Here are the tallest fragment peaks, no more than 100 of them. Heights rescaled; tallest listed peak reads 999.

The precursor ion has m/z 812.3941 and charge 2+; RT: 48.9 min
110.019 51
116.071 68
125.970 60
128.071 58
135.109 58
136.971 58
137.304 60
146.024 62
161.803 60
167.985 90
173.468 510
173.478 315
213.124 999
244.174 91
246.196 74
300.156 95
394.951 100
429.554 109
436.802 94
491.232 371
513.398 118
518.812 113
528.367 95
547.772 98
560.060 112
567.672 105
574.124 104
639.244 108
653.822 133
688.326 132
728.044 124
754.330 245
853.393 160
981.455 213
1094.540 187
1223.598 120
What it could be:
- (pyro)-QGPHDVHVQIETSPP | very high, 99%
PTMs: cyclisation to pyroglutamate on the N-terminus
Backbone bonds with an ion: 7 of 14
Source protein: L-amino-acid oxidase (IL4I1, Q96RQ9)
Taxon: Homo sapiens
Observed mass: 1622.774 Da
Fragment annotation: 213.12 -> y2, 491.23 -> b9++, 754.33 -> b7, 981.46 -> b9, 1094.54 -> b10, 853.39 -> b8, 547.77 -> b10++, 300.16 -> y3, 116.07 -> y1

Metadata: The analysed material came from Homo sapiens. Recorded for this sample: material: B lymphoblastoid cells (EBV-transformed), HLA-DQ8 immunopurified peptides; extract: anti-HLA-DQ immunoaffinity, acid elution. Sample preparation did not include digestion with a protease. Analysis was carried out on Orbitrap Fusion.